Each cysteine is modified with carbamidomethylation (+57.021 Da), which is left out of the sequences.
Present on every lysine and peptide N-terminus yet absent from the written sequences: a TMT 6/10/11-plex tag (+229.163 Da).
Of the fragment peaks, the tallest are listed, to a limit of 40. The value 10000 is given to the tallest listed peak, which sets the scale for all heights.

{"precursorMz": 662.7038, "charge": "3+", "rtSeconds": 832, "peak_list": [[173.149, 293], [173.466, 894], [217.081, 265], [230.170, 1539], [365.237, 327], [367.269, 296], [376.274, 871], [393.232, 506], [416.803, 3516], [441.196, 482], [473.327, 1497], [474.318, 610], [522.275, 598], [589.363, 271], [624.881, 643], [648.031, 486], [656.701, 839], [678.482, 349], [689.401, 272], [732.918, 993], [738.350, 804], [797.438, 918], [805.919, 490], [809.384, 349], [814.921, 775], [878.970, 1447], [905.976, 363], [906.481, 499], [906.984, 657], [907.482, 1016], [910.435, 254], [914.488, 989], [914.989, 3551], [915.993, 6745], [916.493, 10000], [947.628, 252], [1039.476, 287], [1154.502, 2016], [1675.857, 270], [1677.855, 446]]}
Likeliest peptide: YESEATEDVKK
Match probability: 99%
Alternatives: none in contention
Modified residues: only the fixed ones
Theoretical neutral mass: 1985.0926 Da
Intensity explained: 35%
Bonds covered: 10 of 10
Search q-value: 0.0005
From protein: Phosphoenolpyruvate carboxykinase (ATP) (CTHT_0044390, G0S935)
Location: 579-589
Measured neutral mass: 1985.090 Da
Fragment assignments:
| m/z | ion |
|---|---|
| 230.170 | cleaved tag |
| 365.237 | a1 |
| 367.269 | y2++ |
| 376.274 | y1 |
| 393.232 | b1 |
| 416.803 | y3++ |
| 474.318 | y4++ |
| 522.275 | b2 |
| 589.363 | y6++ |
| 624.881 | y7++ |
| 656.701 | precursor-H2O+++ |
| 689.401 | y8++ |
| 732.918 | y9++ |
| 738.350 | b4 |
| 797.438 | y10++ |
| 805.919 | b10++ |
| 809.384 | b5 |
| 910.435 | b6 |
| 947.628 | y4 |
| 1039.476 | b7 |
| 1154.502 | b8 |

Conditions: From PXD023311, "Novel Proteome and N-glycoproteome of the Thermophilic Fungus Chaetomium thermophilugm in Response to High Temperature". Organism: Thermochaetoides thermophila. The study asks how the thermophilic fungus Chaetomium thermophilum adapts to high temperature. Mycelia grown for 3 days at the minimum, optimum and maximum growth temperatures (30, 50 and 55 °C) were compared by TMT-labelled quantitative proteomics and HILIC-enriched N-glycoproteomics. Sample conditions: strain: CGMCC 3.17990; material: mycelium; medium: CCM medium; time: 3 days growth; temperature: 30, 50 and 55 °C mixed in one TMT set; fraction: 5. enzyme=trypsin. Note that the data were acquired on Q Exactive Plus with HCD fragmentation.